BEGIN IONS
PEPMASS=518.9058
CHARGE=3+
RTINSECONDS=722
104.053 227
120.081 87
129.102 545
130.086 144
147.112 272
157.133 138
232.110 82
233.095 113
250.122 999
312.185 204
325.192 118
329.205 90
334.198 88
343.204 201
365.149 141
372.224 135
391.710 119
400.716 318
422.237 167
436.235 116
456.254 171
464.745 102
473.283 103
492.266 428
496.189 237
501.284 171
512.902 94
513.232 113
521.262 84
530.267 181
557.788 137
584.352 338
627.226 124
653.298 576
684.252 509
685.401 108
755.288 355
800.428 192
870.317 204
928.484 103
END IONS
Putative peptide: ALRDKTDAGMMDCK
Estimated confidence: firm, 99%
Competing matches: none
PTMs: none
Calculated monoisotopic mass: 1553.7000 Da
Mass error: -2.9 ppm
Share of listed intensity explained: 81%
Observed mass: 1553.696 Da
Ion assignments: imm M (104.053); y1-H2O (129.102); y1-NH3 (130.086); y1 (147.112); a2 (157.133); y2-H2O (232.110); y2-NH3 (233.095); y2 (250.122); b6-H2O(2+) (334.198); b6(2+) (343.204); y3 (365.149); b7-H2O(2+) (391.710); b7(2+) (400.716); b8(2+) (436.235); b4 (456.254); b9(2+) (464.745); y4 (496.189); precursor-H2O(3+) (512.902); precursor-NH3(3+) (513.232); b10-H2O(2+) (521.262); b10(2+) (530.267); b5 (584.352); y5 (627.226); b12(2+) (653.298); y6 (684.252); b6 (685.401); y7 (755.288); b7 (800.428); y8 (870.317); b9 (928.484)

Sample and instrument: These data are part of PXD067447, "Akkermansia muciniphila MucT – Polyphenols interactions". Sample organism: Akkermansia muciniphila ATCC BAA-835. The sample: strain: MucT (ATCC BAA-835); material: cells; medium: basal medium; treatment: vehicle control; time: 21 h. Cleavage enzyme: trypsin. For these measurements the instrument was Orbitrap Exploris 480 and fragmentation was done by HCD.